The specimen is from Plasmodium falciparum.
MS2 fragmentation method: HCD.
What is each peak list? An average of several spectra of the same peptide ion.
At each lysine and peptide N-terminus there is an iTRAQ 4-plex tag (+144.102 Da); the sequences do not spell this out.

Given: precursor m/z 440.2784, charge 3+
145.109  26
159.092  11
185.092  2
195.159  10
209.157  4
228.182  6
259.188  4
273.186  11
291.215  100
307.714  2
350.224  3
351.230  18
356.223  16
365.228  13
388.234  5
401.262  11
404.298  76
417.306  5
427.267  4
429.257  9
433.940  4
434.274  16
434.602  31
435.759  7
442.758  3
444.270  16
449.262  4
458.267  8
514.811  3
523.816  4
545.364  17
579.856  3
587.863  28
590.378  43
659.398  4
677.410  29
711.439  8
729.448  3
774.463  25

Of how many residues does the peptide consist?
It contains 7 residues.

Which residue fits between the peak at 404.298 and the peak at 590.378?
The observed gap, 186.080, agrees with the residue mass of tryptophan (W), 186.079.

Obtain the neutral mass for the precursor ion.
1317.813 Da, found by subtracting 1.00728 from the m/z and multiplying the difference by 3.

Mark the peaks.
m/z 291.215: y1 +K
m/z 404.298: y2 +L
m/z 590.378: y3 +W
m/z 677.410: y4 +S
m/z 774.463: y5 +P
m/z 417.306: b1 +K
m/z 209.157: b1++
m/z 545.364: b2 +Q
m/z 273.186: b2++
m/z 729.448: b4 +PS
m/z 365.228: b4++
m/z 458.267: b5++ +W
m/z 514.811: b6++ +L
m/z 659.398: y4-H2O
m/z 442.758: y6-H2O++
m/z 711.439: b4-H2O
m/z 356.223: b4-H2O++
m/z 449.262: b5-H2O++
m/z 434.274: prec-H2O+++
m/z 434.602: prec-NH3+++
m/z 185.092: PS internal
m/z 159.092: W immonium
m/z 145.109: whole tag

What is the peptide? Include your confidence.
KQPSWLK - very high

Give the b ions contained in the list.
b1, b2, b4, b5 and b6.

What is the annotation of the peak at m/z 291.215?
The ion at m/z 291.215 is y1, corresponding to the last residue (K), charge 1+.

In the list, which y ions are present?
y1, y2, y3, y4 and y5.